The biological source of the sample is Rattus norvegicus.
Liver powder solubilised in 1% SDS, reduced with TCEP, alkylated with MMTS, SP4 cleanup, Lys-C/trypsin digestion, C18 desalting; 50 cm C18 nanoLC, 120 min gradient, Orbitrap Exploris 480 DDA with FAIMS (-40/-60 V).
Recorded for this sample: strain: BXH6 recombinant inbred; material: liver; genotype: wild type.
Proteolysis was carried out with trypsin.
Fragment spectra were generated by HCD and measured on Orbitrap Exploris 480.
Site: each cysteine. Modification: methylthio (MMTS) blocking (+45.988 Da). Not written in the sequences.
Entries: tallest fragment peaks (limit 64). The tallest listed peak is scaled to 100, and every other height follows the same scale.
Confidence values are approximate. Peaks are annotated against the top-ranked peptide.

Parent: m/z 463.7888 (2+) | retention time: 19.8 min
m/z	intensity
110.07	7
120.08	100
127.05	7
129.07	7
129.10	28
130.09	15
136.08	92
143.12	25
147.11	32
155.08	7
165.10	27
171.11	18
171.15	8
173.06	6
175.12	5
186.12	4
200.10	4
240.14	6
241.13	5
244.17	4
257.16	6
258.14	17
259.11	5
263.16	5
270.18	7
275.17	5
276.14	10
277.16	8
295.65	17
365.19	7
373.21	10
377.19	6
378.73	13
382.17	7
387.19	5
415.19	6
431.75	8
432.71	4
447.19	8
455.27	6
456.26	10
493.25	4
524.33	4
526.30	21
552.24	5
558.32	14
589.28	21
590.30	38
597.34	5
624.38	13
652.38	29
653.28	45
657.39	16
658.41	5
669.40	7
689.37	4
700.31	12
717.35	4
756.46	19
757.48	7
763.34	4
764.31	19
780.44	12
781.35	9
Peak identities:
y1 147.11
y3 373.21
y5 558.32
y6 657.39
y7 756.46
y7++ 378.73
b2 171.11
b3 270.18
y1-H2O 129.10
y1-NH3 130.09
y2-H2O 258.14
a2 143.12
Best match: AVVVGKPEK
Assignment confidence: firm, 98%
Formula: C42H75N11O12
Precursor error: +3.6 ppm
Intensity explained: 24%
Protein's organism: Rattus norvegicus
Stretches of unproven order: A1-V2, G5-K6, P7-E8